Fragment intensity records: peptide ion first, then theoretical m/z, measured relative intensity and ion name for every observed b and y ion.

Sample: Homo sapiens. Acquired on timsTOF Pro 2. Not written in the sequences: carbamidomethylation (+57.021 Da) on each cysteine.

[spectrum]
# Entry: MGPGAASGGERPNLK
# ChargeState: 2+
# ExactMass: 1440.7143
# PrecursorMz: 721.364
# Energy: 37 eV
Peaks
343.143; 390 (b4) | 414.181; 631 (b5) | 471.293; 567 (y4) | 485.218; 999 (b6) | 572.250; 680 (b7) | 813.458; 432 (y7) | 815.335; 446 (b10) | 870.479; 390 (y8) | 957.511; 269 (y9) | 971.436; 64 (b11)
1028.548; 460 (y10) | 1099.585; 347 (y11) | 1156.607; 425 (y12) | 1253.660; 369 (y13) | 1295.616; 163 (b14)

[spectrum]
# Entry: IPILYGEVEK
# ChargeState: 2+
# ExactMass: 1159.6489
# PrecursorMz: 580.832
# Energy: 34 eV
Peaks
211.144; 409 (b2) | 276.155; 147 (y2) | 324.228; 223 (b3) | 375.224; 409 (y3) | 437.312; 156 (b4) | 504.266; 111 (y4) | 561.288; 999 (y5) | 600.376; 134 (b5) | 657.397; 72 (b6) | 724.351; 963 (y6)
786.440; 142 (b7) | 837.435; 526 (y7) | 885.508; 125 (b8) | 950.519; 161 (y8) | 1047.572; 203 (y9)

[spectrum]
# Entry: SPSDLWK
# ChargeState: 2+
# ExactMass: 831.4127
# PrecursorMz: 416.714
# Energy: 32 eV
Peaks
333.192; 453 (y2) | 387.151; 999 (b4) | 446.276; 351 (y3) | 561.303; 287 (y4) | 648.335; 351 (y5) | 745.388; 305 (y6)